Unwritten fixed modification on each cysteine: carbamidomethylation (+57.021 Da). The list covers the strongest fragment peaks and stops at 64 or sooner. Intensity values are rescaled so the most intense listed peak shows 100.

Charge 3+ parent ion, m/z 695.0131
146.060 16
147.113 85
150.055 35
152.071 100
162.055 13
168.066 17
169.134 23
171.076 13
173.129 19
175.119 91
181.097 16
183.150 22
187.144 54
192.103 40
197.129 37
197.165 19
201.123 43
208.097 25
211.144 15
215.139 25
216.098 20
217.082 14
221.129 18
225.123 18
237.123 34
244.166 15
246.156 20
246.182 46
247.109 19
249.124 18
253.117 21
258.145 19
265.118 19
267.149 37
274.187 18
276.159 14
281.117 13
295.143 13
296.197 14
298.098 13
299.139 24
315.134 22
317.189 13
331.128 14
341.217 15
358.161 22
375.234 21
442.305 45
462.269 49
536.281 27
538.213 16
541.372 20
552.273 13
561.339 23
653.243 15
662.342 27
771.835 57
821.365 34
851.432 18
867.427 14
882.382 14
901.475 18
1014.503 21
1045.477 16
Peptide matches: unidentified
Observed mass: 2082.017 Da

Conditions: Organisms in this study: Caenorhabditis elegans and Homo sapiens. Proteolysis: trypsin. MS/MS on Q Exactive HF, fragmentation by HCD.